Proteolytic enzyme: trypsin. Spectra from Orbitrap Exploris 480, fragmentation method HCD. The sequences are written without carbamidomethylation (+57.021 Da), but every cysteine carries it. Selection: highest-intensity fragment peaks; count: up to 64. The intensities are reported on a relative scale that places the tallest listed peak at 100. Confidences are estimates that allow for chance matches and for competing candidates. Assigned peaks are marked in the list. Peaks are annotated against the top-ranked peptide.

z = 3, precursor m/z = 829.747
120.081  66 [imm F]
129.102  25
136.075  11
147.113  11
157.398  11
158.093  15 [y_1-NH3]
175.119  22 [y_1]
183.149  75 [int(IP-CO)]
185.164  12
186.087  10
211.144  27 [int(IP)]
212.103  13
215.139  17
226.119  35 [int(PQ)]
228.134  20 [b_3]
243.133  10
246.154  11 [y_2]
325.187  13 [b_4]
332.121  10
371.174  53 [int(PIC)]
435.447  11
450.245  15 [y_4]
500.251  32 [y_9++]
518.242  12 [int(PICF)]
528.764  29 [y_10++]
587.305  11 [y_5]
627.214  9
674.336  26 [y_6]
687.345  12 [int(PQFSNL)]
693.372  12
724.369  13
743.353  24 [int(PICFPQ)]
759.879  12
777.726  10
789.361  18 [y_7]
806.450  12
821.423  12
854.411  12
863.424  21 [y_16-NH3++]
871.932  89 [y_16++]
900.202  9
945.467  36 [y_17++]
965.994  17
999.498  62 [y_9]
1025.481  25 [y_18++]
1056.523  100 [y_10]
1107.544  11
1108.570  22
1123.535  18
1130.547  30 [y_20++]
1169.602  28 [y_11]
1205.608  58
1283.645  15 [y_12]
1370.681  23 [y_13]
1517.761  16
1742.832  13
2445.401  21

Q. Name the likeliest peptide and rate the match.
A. GGIPICFPQFSNLGPLDSHGFAR, probability 0.99

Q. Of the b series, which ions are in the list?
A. b3 and b4.

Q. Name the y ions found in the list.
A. y1, y2, y4, y5, y6, y7, y9, y10, y11, y12, y13, y16, y17, y18 and y20.

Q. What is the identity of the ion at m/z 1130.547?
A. m/z 1130.547 is identified as y_20++, representing the last 20 residues (PICFPQFSNLGPLDSHGFAR), charge 2+.

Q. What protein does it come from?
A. glucose-6-phosphate 1-epimerase (LOC100787970, C6T8J1, Glycine max), residues 79 to 101; number of other genes with the same peptide: 2.